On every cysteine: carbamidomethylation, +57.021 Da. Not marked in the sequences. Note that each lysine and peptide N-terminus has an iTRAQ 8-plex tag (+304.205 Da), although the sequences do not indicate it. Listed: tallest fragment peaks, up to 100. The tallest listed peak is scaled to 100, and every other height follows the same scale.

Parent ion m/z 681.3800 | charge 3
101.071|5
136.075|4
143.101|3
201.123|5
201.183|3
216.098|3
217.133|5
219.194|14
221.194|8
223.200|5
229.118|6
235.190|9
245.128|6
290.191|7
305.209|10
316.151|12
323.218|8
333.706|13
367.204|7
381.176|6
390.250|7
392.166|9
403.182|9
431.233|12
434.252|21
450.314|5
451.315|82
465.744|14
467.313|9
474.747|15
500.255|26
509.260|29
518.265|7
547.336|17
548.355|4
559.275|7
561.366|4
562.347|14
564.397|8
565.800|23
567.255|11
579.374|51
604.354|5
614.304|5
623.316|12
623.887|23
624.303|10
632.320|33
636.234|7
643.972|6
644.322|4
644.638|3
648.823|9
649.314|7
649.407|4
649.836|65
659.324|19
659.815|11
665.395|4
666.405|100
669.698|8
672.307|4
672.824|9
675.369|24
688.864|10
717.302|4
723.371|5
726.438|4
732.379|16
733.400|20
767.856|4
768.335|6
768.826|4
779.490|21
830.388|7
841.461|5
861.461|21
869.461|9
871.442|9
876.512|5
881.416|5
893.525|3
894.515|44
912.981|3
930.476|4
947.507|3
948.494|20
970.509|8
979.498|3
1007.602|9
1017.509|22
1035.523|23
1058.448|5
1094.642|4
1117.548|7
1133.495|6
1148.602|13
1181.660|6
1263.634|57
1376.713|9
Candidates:
1. ELGEQSSLDLSQK (confidence 0.99)
Modifications: only the fixed ones
Elemental formula: C73[13C]14H148N22[15N]2O31
Calculated mass: 2041.1153 Da
Intensity explained: 52%
Neutral mass: 2041.118 Da
Stretches of unproven order: none
Peak assignments: immonium Q (101.071), SL internal (201.123), QS internal (216.098), LD internal (229.118), y2^2+ (290.191), cleaved tag (305.209), SLD internal (316.151), y3^2+ (333.706), y4^2+ (390.250), SSLD internal (403.182), b1 (434.252), y1 (451.315), b2 (547.336), y2-18 (561.366), y2-17 (562.347), y2 (579.374), b3 (604.354), y3 (666.405), p-18^3+ (675.369), b4 (733.400), y4 (779.490), b5 (861.461), y5-18 (876.512), y5 (894.515), b6-18 (930.476), b6 (948.494), y6 (1007.602), b7-18 (1017.509), b7 (1035.523), y7 (1094.642), b8 (1148.602), y8 (1181.660), b9 (1263.634), b10 (1376.713)

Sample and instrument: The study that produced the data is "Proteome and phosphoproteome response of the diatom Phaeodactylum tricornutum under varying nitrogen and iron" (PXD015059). The biological material was derived from Phaeodactylum tricornutum. Sample conditions: material: cells. Peptides were produced with trypsin as the protease. The data come from LTQ Orbitrap Velos.